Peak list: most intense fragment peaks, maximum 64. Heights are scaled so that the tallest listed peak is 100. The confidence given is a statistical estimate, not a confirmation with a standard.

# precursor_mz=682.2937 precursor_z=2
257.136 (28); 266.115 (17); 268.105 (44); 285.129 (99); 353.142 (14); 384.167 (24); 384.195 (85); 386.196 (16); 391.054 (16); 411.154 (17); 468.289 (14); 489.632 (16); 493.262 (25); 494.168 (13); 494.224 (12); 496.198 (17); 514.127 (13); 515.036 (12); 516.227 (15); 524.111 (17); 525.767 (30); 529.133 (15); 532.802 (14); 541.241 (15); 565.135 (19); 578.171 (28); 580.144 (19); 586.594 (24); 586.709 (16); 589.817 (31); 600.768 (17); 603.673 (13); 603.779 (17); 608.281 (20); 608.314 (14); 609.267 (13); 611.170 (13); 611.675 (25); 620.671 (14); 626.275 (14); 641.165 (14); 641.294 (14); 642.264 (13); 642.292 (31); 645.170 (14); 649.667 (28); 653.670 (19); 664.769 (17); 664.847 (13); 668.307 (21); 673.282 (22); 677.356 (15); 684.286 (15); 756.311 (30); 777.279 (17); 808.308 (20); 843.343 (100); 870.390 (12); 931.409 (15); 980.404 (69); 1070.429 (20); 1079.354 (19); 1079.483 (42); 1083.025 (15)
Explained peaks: {"257.136": "a2", "285.129": "b2", "384.195": "b3", "494.224": "y4", "608.281": "b5", "609.267": "b10^2", "641.294": "y5", "756.311": "y6", "843.343": "y7", "870.390": "b7", "980.404": "y8", "1070.429": "b9-H2O", "1079.483": "y9"}
Likeliest peptide: FHVHSDFSMEK [fairly confident]
Mods: none | Precursor error: -21.9 ppm | Backbone bonds with an ion: 7 of 10 | Cleavage: one end was not made by the enzyme | Stretches of unproven order: F1-H2, S8-E10

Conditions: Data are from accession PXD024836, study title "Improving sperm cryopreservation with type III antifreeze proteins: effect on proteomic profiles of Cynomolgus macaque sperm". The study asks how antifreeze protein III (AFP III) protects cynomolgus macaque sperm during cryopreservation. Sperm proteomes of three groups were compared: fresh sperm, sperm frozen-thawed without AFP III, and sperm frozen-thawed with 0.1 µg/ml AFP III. Conditions of this sample: organism: Macaca fascicularis; material: sperm. The enzyme used for digestion was trypsin. Data acquired on timsTOF Pro.